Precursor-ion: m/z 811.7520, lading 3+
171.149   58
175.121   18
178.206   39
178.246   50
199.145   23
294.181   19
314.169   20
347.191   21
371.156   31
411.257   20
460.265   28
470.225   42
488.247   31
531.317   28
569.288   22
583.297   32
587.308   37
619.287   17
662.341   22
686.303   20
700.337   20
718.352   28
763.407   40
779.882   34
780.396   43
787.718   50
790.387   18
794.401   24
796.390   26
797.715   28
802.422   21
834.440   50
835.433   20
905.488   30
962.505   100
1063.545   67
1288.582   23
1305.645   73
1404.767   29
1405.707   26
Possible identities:
1. VVDSSVMPTIVGGQTGAATMALAEK (confidence 0.99)
Elemental formula: C103H177N27O36S2; Intensity explained: 54%; Bonds covered: 14 of 24; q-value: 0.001; Precursor neutral mass: 2432.234 Da; Order not fixed by the main ion series: P8-V11, G12-Q14, A21-L22, A23-K25
Peak identities:
347.191 → y3
531.317 → y5
662.341 → y6
763.407 → y7
834.440 → y8
905.488 → y9
962.505 → y10
1063.545 → y11
1305.645 → y14
199.145 → b2
314.169 → b3
488.247 → b5
587.308 → b6
718.352 → b7
470.225 → b5-H2O
569.288 → b6-H2O
700.337 → b7-H2O
171.149 → a2

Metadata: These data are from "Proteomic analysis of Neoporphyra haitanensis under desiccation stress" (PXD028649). Sample organism: Pyropia haitanensis. The study asks how the intertidal red alga Neoporphyra haitanensis responds at the protein level to desiccation and rehydration cycling. Thalli were air-dried to set relative water contents and then rehydrated. These runs compare fully hydrated thalli with thalli dried to 5% relative water content, using label-free proteomics. Digestion was done with trypsin. The instrument in this experiment was Orbitrap Fusion Lumos; ions were fragmented by HCD.